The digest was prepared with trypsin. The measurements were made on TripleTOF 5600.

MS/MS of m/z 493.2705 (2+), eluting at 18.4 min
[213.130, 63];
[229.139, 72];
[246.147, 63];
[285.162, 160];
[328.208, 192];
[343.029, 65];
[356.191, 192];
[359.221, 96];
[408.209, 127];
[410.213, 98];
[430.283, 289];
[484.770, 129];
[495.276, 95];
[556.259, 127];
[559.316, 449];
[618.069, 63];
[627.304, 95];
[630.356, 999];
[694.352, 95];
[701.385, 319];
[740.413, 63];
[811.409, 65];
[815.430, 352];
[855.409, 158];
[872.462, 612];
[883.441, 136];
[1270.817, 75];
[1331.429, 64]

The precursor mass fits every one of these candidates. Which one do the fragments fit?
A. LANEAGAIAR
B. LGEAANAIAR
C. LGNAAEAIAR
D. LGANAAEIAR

Answer: C
Ion matches (b and y): 7 for A, 9 for B, 14 for C and 10 for D.

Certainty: 99%
Matched peaks: y2 at 246.147; b3 at 285.162; b4 at 356.191; y8^2+ at 408.209; b5-NH3 at 410.213; y4 at 430.283; precursor-NH3^2+ at 484.770; b6 at 556.259; y5 at 559.316; b7 at 627.304; y6 at 630.356; y7 at 701.385; b8 at 740.413; b9 at 811.409; y8 at 815.430; y9-NH3 at 855.409; y9 at 872.462